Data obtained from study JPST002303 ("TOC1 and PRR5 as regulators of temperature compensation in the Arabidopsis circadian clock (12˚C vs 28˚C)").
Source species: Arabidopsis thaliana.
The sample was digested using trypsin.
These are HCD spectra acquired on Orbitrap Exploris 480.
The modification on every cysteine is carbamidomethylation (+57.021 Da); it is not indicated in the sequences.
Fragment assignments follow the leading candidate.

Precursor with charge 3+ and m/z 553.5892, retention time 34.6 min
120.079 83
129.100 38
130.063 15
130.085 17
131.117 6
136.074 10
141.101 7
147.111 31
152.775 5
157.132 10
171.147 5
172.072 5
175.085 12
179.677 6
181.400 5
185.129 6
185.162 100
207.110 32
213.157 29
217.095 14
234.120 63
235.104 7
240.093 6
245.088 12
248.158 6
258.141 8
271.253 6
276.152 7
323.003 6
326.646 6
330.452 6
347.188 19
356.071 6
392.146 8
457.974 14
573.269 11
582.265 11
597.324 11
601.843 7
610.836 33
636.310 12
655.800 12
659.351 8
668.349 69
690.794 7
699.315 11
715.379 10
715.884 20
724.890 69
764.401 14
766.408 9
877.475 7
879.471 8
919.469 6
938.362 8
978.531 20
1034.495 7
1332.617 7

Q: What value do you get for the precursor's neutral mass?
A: The expression (m/z − 1.00728) × 3 evaluates to 1657.746 Da.

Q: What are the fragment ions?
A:
imm(F) 120.08
y1-H2O 129.10
y1-NH3 130.09
y1 147.11
a2 234.12
b2-NH3 245.09
y2-H2O 258.14
y2 276.15
y3 347.19
y10++ 582.27
y5 597.32
y11++ 655.80
y12++ 699.32
y8 919.47
y9 1034.50

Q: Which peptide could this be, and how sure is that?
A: {"NFSFEDANHHIAEK": 0.99}

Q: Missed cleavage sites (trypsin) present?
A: None.

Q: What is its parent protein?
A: NADH dehydrogenase [ubiquinone] 1 alpha subcomplex subunit 9, mitochondrial (At2g20360, Q9SK66), residues 153 to 166.

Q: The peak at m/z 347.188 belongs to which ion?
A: m/z 347.188, ion y3, the last 3 residues (AEK), charge 1+.